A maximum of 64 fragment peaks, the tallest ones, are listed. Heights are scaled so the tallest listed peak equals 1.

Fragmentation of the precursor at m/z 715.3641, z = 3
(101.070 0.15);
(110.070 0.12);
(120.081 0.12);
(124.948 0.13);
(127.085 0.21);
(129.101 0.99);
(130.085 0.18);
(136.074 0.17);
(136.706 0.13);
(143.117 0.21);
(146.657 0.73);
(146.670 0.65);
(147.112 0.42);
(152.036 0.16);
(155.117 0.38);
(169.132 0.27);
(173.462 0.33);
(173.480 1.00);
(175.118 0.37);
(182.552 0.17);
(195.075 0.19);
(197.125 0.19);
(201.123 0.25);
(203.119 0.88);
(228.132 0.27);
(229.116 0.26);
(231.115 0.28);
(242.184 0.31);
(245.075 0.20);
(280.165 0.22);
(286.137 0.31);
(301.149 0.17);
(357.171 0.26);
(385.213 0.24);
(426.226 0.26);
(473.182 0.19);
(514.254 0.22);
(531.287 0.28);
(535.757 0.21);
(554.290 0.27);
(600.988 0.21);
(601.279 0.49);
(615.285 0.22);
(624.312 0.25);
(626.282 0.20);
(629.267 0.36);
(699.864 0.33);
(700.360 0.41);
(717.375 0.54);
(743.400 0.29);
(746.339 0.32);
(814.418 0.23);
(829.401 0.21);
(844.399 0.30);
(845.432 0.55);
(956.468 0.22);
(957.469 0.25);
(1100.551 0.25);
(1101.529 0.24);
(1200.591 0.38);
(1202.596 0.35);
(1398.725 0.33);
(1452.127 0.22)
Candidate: VMATDEVPVTQQQSVQQQK
Chance of being right: 90%
Modified residues: none | Elemental formula: C89H150N26O33S | Error: +5.8 ppm | Intensity explained: 39% | Cleavages seen: 7 of 18 | Protein match: Filamin-B (H4Q32_023159, A0ABQ8M7X5) | Position in protein: 1644-1662 | Residues whose order the peaks leave open: V1-M2, A3-V7, P8-V9, T10-Q12, S14-V15
Fragment annotation:
- Q immonium, 101.070
- y1-H2O, 129.101
- y1-NH3, 130.085
- y1, 147.112
- a2, 203.119
- b2, 231.115
- y3-H2O, 385.213
- y4-NH3, 514.254
- y4, 531.287
- PVTQQ internal, 554.290
- b6-H2O, 629.267
- y12^2, 699.864
- y6-NH3, 700.360
- y6, 717.375
- b7, 746.339
- y7, 845.432
- y8-NH3, 956.468
- y17^2, 957.469
- y10, 1202.596
- y12, 1398.725

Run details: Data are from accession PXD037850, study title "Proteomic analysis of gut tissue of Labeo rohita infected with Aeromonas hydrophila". Sample source (organism): Labeo rohita. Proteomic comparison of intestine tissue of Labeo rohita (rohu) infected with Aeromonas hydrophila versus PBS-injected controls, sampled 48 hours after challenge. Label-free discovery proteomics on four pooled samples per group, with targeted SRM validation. Conditions of this sample: material: intestine tissue; treatment: vehicle (PBS injection); time: 48 hours post infection. Digestion of the proteins employed trypsin. Instrument: Orbitrap Fusion, HCD.